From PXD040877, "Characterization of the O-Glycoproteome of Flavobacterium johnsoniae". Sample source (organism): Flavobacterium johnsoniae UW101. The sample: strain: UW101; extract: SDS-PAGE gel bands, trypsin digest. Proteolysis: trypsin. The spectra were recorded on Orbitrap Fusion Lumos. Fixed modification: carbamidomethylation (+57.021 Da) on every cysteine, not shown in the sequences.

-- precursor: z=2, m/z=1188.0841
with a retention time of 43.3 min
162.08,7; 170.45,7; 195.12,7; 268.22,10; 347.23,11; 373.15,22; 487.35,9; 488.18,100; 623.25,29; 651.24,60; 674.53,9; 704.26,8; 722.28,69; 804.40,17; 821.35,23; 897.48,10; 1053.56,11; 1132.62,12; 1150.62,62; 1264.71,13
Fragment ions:
mz,ion
347.23,y3
897.48,y8
1053.56,y10
1150.62,y11
373.15,b3
488.18,b4
651.24,b5
722.28,b6
821.35,b7
1132.62,y11-H2O
704.26,b6-H2O
623.25,a5
Possible peptides:
1. [Gln->pyro-Glu]-QFNDYAVYQLPGVHNADITVK	90%
Modified residues: cyclisation to pyroglutamate on the N-terminus
Precursor mass error: -2.4 ppm
Explained intensity: 84%
Bond coverage: 9 of 20
Organism: Flavobacterium johnsoniae
Observed mass: 2374.154 Da